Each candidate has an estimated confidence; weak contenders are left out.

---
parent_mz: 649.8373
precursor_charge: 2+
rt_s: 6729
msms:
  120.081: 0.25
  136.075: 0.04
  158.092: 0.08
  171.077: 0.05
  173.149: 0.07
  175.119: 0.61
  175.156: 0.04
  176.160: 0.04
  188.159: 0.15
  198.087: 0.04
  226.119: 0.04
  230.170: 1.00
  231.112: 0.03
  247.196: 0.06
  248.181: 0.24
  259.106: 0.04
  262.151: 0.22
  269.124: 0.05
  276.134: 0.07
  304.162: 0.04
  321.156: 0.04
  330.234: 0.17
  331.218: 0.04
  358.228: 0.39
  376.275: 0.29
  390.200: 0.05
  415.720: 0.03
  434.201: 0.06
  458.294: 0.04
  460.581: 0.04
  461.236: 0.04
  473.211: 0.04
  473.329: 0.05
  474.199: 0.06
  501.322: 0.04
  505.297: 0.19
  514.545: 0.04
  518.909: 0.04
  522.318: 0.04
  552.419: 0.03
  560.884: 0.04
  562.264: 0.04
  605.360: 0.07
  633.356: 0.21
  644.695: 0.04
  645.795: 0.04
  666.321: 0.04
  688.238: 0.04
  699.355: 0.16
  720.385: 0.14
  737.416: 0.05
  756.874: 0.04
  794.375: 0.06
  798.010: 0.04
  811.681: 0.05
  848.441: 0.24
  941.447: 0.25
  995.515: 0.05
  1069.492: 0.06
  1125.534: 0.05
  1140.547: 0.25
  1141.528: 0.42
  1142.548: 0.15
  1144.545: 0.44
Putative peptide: [TMT6plex]-QFQSQFER
Probability: 99%
Modified residues: a TMT 6/10/11-plex tag on the N-terminus | Monoisotopic mass: 1297.6618 Da | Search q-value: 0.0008 | Protein match: Phosphatidylinositol 4-kinase type 2-beta (PI4K2B, Q8TCG2) | Protein's organism: Homo sapiens | Measured neutral mass: 1297.660 Da | Order not fixed by the main ion series: none
Matched peaks: immonium F (120.081), y1-NH3 (158.092), y1 (175.119), intact tag (230.170), y2 (304.162), a1 (330.234), b1 (358.228), y3-NH3 (434.201), b2 (505.297), y4-NH3 (562.264), a3 (605.360), b3 (633.356), y5 (666.321), b4 (720.385), y6 (794.375), b5 (848.441), y7 (941.447), b6 (995.515)

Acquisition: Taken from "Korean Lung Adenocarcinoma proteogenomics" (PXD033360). Source species: Homo sapiens. Conditions of this sample: material: lung tissue; clinical group: never-smoker lung adenocarcinoma without EGFR or ALK alteration; extract: tryptic peptides, high-pH reversed-phase fraction, global proteome; fraction: 12. The proteins had been digested by trypsin. The mass spectrometer used was Q Exactive, with HCD as the fragmentation method.